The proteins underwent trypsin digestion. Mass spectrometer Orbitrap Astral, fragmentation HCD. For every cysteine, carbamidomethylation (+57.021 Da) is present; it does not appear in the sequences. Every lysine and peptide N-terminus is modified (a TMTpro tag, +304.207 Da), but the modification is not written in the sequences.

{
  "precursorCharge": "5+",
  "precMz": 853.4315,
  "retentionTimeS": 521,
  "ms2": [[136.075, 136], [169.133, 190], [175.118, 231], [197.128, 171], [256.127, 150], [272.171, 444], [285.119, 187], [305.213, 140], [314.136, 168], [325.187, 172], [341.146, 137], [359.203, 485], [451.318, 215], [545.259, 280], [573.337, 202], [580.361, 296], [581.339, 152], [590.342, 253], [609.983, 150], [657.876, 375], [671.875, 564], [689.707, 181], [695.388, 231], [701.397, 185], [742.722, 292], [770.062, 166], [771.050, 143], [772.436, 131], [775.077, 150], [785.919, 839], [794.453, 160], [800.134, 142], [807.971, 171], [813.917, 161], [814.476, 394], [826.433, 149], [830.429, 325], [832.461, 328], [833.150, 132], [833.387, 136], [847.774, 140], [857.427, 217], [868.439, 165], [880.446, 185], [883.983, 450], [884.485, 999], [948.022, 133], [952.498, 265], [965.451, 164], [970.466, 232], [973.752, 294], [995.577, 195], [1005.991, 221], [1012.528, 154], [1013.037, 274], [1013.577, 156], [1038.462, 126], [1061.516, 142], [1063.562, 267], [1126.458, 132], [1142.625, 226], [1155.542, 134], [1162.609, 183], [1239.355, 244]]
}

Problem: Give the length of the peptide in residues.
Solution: The peptide is 33 residues long.

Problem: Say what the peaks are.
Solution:
785.919,b8++
671.875,b6++
359.203,y3
883.983,b10++
272.171,y2
814.476,y7
1013.037,b12++ 13C
590.342,b5++
970.466,y18++
175.118,y1
1142.625,y10
1005.991,y19++
857.427,y16++
573.337,y5
995.577,y9-H2O
169.133,int(PV-CO)
701.397,y6
1162.609,b15++
325.187,int(PVQ)
197.128,int(PV)
314.136,int(EPS)
813.917,y15++
1013.577,y9
1012.528,b12++
581.339,b5-H2O++
1061.516,y20-NH3++
305.213,whole tag
136.075,Imm-Y
948.022,b11++

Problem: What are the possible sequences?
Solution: EKEPSYPMPVQETQAPESPGENSEQALQTLSPR
Est. probability: 0.99
Runners-up: none close

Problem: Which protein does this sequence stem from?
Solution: Mitochondrial antiviral-signaling protein (MAVS, Q7Z434), residues 135 to 167.

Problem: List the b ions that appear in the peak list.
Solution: b5, b6, b8, b10, b11, b12 and b15.

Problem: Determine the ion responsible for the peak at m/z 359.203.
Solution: At m/z 359.203 the ion is y3, which denotes the last 3 residues (SPR), charge 1+.